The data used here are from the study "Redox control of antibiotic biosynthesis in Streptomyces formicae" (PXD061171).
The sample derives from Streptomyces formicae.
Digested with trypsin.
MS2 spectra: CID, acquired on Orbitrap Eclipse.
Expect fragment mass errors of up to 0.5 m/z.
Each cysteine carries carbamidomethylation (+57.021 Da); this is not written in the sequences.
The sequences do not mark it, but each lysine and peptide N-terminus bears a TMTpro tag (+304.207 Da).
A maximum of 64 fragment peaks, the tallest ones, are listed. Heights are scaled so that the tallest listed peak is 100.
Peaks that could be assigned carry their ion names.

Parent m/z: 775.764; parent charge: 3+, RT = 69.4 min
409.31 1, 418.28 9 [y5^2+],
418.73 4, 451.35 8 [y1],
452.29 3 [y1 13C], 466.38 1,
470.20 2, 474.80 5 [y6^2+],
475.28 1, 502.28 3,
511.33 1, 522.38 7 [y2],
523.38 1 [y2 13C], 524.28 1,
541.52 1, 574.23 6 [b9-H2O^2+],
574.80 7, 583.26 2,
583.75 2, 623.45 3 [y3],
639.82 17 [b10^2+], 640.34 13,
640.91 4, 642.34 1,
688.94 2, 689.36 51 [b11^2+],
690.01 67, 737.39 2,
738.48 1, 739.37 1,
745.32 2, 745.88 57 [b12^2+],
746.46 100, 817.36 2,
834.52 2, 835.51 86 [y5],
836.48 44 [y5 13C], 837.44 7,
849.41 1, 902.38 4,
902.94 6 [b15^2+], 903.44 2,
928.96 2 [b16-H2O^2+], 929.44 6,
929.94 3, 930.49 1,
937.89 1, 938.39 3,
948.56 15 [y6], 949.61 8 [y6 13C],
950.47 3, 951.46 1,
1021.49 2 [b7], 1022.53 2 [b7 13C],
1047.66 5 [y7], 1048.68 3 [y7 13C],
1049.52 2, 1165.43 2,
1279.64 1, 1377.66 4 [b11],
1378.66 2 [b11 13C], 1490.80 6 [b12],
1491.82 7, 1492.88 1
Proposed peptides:
#1 DAEQTTASGLVIPDTAK, very high, 99%
Mods: only the fixed ones
Elemental formula: C88[13C]14H171N21[15N]4O35
Monoisotopic mass: 2324.2721 Da
Matched intensity: 57%
Cleavages seen: 7 of 16
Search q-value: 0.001
From protein: Co-chaperonin GroES (groES, A0A291QE72)
Stretches of unproven order: D1-A7, S8-L10, P13-D14